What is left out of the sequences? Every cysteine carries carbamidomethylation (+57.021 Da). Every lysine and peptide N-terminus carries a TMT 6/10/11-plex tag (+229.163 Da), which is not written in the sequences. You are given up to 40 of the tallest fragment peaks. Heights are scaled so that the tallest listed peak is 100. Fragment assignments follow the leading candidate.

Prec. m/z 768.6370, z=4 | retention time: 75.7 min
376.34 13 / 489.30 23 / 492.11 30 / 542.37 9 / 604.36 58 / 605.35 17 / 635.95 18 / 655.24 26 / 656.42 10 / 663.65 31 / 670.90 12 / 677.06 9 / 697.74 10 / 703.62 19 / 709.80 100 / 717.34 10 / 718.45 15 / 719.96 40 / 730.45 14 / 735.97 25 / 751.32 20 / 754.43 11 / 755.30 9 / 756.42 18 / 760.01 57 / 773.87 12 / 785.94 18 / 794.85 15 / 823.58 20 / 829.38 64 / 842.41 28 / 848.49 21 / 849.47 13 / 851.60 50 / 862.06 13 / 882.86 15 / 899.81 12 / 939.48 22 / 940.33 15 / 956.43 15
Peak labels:
376.34,y1+ +K
489.30,y2+ +I
604.36,y3+ +D
717.34,y4+ +I
848.49,y5+ +M
542.37,b4+
751.32,b13++
829.38,b14++ +R
794.85,y11-H3PO4++
605.35,y3+ isotope
849.47,y5+ isotope
Top candidate: VAAALPGMESTQDRS[Phospho]REDMIDIK (55%); or VAAALPGMES[Phospho]TQDRSREDMIDIK (30%); or VAAALPGMEST[Phospho]QDRSREDMIDIK (10%)
Too few site-determining ions to place the modification firmly.
Protein: Ras-related protein Rab-6A (RAB6A, P20340); Location: 170-192; Species: Homo sapiens

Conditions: Sampled organism(s): Homo sapiens. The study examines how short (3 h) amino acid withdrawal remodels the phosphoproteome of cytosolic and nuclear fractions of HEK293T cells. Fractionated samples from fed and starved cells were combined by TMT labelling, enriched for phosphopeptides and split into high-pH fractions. Experimental condition: strain: HEK293T; material: cells; extract: phosphopeptide enrichment (Fe-NTA); fraction: 6. Protease: trypsin. These are CID spectra acquired on Orbitrap Fusion Lumos. Fragments were measured at unit resolution, so match them within 0.5 m/z.